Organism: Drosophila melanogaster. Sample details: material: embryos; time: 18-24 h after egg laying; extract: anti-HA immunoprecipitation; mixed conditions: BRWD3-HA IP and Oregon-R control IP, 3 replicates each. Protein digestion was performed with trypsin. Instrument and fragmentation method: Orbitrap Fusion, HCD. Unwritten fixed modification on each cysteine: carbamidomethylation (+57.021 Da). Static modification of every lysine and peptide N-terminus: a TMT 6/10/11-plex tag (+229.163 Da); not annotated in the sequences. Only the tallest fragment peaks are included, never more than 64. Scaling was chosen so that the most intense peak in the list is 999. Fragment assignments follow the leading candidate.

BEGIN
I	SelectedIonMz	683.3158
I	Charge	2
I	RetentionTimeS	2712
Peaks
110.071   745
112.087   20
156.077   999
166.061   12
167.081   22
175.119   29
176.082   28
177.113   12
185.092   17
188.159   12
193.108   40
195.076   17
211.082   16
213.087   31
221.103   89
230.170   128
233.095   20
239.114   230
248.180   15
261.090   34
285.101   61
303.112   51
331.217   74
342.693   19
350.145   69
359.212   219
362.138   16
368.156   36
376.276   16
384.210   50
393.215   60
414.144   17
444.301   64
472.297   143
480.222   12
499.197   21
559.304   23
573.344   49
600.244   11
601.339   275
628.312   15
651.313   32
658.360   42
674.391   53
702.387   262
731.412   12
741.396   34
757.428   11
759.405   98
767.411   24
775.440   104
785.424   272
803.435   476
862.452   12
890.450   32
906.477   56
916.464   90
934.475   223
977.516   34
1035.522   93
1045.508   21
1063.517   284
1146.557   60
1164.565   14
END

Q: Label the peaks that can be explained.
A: 156.077 -> y1; 303.112 -> y2; 359.212 -> b1; 472.297 -> b2; 601.339 -> b3; 702.387 -> b4; 803.435 -> b5; 934.475 -> b6; 1063.517 -> b7; 239.114 -> y2-CH4SO; 285.101 -> y2-H2O; 368.156 -> y3-CH4SO; 414.144 -> y3-H2O; 499.197 -> y4-CH4SO; 600.244 -> y5-CH4SO; 785.424 -> b5-H2O; 916.464 -> b6-H2O; 1045.508 -> b7-H2O; 1146.557 -> b8-CH4SO; 331.217 -> a1; 444.301 -> a2; 573.344 -> a3; 674.391 -> a4; 775.440 -> a5; 906.477 -> a6; 1035.522 -> a7; 651.313 -> prec-CH4SO(2+); 233.095 -> TM internal; 261.090 -> ME internal; 362.138 -> TME internal; 110.071 -> imm(H); 230.170 -> whole tag

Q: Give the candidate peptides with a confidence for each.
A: EIETTMEM(ox)H (very high, 99%)

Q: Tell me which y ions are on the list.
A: y1 and y2.

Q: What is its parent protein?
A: Myosin heavy chain, non-muscle (zip, Q99323), residues 1712 to 1720; it is shared, with other genes numbering 1.